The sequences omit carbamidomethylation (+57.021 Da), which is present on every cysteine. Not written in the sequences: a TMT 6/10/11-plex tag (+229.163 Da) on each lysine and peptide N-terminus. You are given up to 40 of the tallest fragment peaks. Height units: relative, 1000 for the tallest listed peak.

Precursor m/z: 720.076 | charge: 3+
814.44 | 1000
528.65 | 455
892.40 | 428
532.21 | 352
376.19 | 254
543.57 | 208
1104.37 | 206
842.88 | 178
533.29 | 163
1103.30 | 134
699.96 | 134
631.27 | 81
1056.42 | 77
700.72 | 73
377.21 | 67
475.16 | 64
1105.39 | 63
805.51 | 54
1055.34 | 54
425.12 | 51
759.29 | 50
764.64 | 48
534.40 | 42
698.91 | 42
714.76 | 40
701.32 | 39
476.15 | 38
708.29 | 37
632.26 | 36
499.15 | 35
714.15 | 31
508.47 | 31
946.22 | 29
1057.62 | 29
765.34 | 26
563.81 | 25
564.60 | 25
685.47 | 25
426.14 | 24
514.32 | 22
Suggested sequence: IEAVSDTSAPQAQVGVK, probability 99%
Mods: only the fixed ones; Chemical formula: C88[13C]8H162N22[15N]2O31; Intensity explained: 52%; Cleavages seen: 7 of 16; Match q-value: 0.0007; Source protein: RNA polymerase II-associated protein 3 (Rpap3, Q9D706); Protein positions: 494-510; Protein's organism: Mus musculus; Measured neutral mass: 2157.206 Da
Fragment annotation: 376.19 = y1 | 475.16 = y2 | 532.21 = y3 | 631.27 = y4 | 759.29 = y5 | 1055.34 = y8 | 528.65 = y8(2+) | 563.81 = y9(2+) | 1103.30 = b9 | 699.96 = b12(2+) | 842.88 = b15(2+) | 892.40 = b16(2+) | 377.21 = y1 isotope | 533.29 = y3 isotope | 632.26 = y4 isotope

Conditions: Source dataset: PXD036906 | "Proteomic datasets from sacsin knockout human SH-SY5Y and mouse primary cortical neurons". Sample from Mus musculus. Protease used: trypsin. How were the ions fragmented? By CID. The fragment scans are low resolution (about ±0.5 m/z).